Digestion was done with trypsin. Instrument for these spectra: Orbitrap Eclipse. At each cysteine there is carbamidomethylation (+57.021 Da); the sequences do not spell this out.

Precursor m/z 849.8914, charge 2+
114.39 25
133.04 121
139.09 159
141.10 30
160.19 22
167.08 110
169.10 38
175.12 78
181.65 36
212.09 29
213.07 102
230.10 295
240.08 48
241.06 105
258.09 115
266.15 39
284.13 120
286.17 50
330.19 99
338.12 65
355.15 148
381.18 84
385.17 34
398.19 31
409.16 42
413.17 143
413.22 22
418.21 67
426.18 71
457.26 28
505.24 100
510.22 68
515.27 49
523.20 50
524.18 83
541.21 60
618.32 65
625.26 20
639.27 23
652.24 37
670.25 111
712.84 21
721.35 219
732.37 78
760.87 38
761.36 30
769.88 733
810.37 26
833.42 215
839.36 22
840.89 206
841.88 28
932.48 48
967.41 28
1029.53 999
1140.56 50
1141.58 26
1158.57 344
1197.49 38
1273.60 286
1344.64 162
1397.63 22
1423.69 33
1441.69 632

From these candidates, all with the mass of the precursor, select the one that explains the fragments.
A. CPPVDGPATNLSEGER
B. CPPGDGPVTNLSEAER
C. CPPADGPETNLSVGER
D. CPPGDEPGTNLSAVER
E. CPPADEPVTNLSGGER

Answer: E

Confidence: 0.99
Annotation: [(1029.53, "y10"), (769.88, "y15²⁺"), (1441.69, "y14"), (1158.57, "y11"), (230.10, "a2"), (1273.60, "y12"), (721.35, "y14²⁺"), (833.42, "y8"), (840.89, "prec-H2O²⁺"), (1344.64, "y13"), (355.15, "b3"), (413.17, "internal PADE"), (133.04, "a1"), (284.13, "internal PAD"), (258.09, "b2"), (670.25, "b6"), (505.24, "y5"), (381.18, "internal PPAD"), (732.37, "y7"), (175.12, "y1"), (426.18, "b4"), (510.22, "internal PPADE"), (418.21, "y4"), (618.32, "y6"), (541.21, "b5"), (1140.56, "y11-H2O"), (523.20, "b5-H2O"), (515.27, "y10²⁺"), (932.48, "y9"), (240.08, "b2-H2O"), (266.15, "internal PPA"), (169.10, "internal PA"), (760.87, "y15-H2O²⁺"), (652.24, "b6-H2O"), (1423.69, "y14-H2O"), (398.19, "a4"), (761.36, "y15-NH3²⁺"), (141.10, "internal PA-CO"), (967.41, "b9"), (712.84, "y14-NH3²⁺")]